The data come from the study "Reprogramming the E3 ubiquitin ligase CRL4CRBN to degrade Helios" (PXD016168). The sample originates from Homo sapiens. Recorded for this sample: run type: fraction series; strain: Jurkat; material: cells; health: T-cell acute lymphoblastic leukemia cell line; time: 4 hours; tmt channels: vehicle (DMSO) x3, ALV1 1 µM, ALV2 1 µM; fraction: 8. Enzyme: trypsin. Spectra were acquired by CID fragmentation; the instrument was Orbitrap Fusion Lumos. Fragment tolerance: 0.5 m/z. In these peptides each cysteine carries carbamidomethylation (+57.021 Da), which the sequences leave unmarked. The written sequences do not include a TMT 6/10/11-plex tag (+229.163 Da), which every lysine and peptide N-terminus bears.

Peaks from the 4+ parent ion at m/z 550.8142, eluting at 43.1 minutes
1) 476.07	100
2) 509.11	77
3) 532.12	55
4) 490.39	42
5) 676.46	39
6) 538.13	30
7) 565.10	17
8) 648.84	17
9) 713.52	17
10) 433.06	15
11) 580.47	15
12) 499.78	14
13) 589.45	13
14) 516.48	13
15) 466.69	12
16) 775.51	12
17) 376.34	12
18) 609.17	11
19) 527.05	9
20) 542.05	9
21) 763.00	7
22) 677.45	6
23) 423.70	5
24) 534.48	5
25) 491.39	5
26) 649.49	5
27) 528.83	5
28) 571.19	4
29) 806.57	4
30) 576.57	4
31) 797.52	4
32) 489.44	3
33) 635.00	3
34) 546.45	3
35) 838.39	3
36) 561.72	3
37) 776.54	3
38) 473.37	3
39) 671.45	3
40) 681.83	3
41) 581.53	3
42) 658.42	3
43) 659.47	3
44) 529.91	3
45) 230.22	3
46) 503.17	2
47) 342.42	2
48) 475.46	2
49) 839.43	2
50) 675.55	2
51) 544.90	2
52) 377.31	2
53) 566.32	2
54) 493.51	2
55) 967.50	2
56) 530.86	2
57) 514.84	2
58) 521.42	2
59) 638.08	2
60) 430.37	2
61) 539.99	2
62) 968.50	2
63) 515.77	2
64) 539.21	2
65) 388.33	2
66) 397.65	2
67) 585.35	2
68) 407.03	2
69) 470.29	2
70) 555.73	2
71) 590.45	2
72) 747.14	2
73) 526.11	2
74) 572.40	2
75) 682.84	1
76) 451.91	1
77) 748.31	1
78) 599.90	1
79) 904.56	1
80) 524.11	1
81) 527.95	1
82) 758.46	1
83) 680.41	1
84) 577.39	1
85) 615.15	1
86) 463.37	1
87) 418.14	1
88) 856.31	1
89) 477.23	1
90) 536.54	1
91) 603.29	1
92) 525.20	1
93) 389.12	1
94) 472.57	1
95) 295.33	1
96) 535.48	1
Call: KWEEQHEVSVNK
Posterior probability: 99%
Modified residues: only the fixed ones; Calculated monoisotopic mass: 2199.2257 Da; Share of listed intensity explained: 63%; Bonds covered: 8 of 11; Neutral mass: 2199.228 Da; Order taken from the database: K1-E4
Explained peaks:
376.34 → y1
377.31 → y1 isotope
433.06 → b6³⁺
473.37 → y2-NH3
476.07 → b7³⁺
490.39 → y2
491.39 → y2 isotope
509.11 → b8³⁺
516.48 → b4²⁺
538.13 → b9³⁺
580.47 → b5²⁺
589.45 → y3
590.45 → y3 isotope
609.17 → b11³⁺
648.84 → b6²⁺
658.42 → y4-H2O
676.46 → y4
677.45 → y4 isotope
713.52 → b7²⁺
763.00 → b8²⁺
775.51 → y5
776.54 → y5 isotope
806.57 → b9²⁺